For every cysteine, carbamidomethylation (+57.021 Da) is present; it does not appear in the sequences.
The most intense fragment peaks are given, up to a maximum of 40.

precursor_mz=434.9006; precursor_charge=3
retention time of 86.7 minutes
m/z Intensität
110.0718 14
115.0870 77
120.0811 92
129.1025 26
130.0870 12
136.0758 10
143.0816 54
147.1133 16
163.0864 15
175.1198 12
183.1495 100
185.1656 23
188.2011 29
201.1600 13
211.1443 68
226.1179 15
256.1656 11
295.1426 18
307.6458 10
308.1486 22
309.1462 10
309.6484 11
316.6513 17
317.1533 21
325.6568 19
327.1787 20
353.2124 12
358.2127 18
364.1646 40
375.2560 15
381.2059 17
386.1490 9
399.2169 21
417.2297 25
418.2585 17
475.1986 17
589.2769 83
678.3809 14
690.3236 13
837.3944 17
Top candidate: (+43.01)-VIPLFTPQCGK (near certain)
Modifications: carbamylation on the N-terminus
Molecular formula: C59H95N15O16S
Calculated mass: 1301.6802 Da
Error: -0.2 ppm
Bonds covered: 7 of 10
Observed mass: 1301.680 Da
Stretches of unproven order: P3-L4, P7-Q8, C9-G10
What each peak is: {"a1": 115.0870, "F immonium": 120.0811, "y1-H2O": 129.1025, "y1-NH3": 130.0870, "b1": 143.0816, "y1": 147.1133, "int IP-CO": 183.1495, "int IP": 211.1443, "int PQ": 226.1179, "b2": 256.1656, "y5^2": 295.1426, "int PLF": 358.2127, "y3": 364.1646, "int PQC": 386.1490, "y4-NH3": 475.1986, "y5": 589.2769, "y6": 690.3236, "y7": 837.3944}

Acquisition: The sample originates from Homo sapiens. Recorded for this sample: material: liver tissue; method: LC-MS/MS, Q Exactive HF. Cleaved with trypsin. Fragmentation used: HCD.